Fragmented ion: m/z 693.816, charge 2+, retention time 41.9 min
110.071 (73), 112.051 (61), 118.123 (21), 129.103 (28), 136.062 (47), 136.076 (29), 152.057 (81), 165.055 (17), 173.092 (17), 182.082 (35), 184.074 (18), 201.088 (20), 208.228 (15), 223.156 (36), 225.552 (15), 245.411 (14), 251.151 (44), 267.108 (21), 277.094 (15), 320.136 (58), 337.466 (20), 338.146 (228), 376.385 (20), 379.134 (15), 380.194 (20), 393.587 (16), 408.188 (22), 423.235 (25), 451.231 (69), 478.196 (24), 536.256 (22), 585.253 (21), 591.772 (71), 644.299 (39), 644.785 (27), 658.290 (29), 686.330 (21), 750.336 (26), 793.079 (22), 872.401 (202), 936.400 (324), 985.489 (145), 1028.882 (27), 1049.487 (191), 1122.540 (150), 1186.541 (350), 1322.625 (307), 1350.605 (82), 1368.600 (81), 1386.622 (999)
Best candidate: AEHLGEM[+15.9949]NRQW
Confidence: 0.99
Not ruled out: -
PTMs: oxidation on M7 | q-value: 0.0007 | Protein match: Nesprin-2 (SYNE2, Q8WXH0) | Protein positions: 5141-5151 | Measured neutral mass: 1385.617 Da | Order taken from the database: G5-E6, M7-Q10
Labelled peaks: 110.07 immonium H, 173.09 a2, 201.09 b2, 320.14 b3-18, 338.15 b3, 380.19 int EHL, 423.24 a4, 451.23 b4, 591.77 b10^2, 658.29 y10^2, 750.34 y5, 872.40 y7-64, 936.40 y7, 985.49 y8-64, 1049.49 y8, 1122.54 y9-64, 1186.54 y9, 1386.62 precursor

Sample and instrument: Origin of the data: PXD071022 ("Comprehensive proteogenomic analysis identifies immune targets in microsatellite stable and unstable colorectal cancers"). Sampled organism(s): Homo sapiens. Experimental condition: material: primary tumor tissue (sigmoid colon); clinical group: colon adenocarcinoma; extract: HLA class I peptides (W6/32 immunoprecipitation). The peptides were analyzed without enzymatic digestion. What were the spectra measured on? Orbitrap Ascend.